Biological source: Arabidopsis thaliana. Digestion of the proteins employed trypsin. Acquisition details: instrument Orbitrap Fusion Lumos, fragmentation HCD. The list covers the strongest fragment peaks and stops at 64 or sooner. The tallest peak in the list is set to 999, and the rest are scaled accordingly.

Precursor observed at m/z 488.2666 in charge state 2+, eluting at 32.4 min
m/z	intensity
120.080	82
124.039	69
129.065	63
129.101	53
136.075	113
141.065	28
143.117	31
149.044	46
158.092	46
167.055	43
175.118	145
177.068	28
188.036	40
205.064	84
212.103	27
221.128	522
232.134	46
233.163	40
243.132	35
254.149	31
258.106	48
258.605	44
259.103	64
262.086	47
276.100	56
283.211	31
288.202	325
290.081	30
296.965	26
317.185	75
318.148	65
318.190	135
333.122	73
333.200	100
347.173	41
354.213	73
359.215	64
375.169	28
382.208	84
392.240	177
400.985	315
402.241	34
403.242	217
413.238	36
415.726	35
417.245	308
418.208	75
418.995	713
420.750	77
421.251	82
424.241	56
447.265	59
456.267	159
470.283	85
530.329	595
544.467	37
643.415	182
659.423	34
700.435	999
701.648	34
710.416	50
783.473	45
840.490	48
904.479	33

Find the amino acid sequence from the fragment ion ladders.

Precursor neutral mass is 974.519 Da (m/z 488.2666, charge state 2+).

y ions in order from the C-terminus, measured from water plus a proton (19.018):
y1 175.118: +156.100 = R
y2 288.202: +113.084 = L/I
y3 417.245: +129.043 = E
y4 530.329: +113.084 = L/I
y5 643.415: +113.086 = L/I
y6 700.435: +57.020 = G
The gap from the last y ion to the whole peptide (MH+) is 275.09, which corresponds to perhaps M(+15.99) + Q (order unknown)

b series, N-terminal residue first, counted from a proton (1.007):
b(n) 129.065: +128.058 = perhaps Q, or A + G (order unknown)
b(n) 276.100: +147.035 = M(+15.99)
b(n) 333.122: +57.022 = G

The steps fix <gap 128.058>M(ox)GLLELR, where a mass stands for residues that they leave open. Mass does not tell L from I, so L stands for either.

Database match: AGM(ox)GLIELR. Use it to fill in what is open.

- AG: calculated 128.059, observed 128.058
Calculated mass 974.522 Da; observed 974.519 Da.

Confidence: 99%
Labelled peaks: [(700.435, "y6"), (530.329, "y4"), (288.202, "y2"), (417.245, "y3"), (643.415, "y5"), (392.240, "y7-CH4SO++"), (456.267, "prec-CH4SO++"), (175.118, "y1"), (382.208, "b5-CH4SO"), (333.122, "b4"), (318.148, "internal-M(ox)GL"), (129.065, "b2"), (276.100, "b3"), (424.241, "y7++"), (840.490, "y8-CH4SO"), (262.086, "internal-GM(ox)G"), (158.092, "y1-NH3"), (783.473, "y7-CH4SO"), (413.238, "internal-GLIE"), (415.726, "y7-NH3++"), (375.169, "internal-GM(ox)GL"), (212.103, "b3-CH4SO")]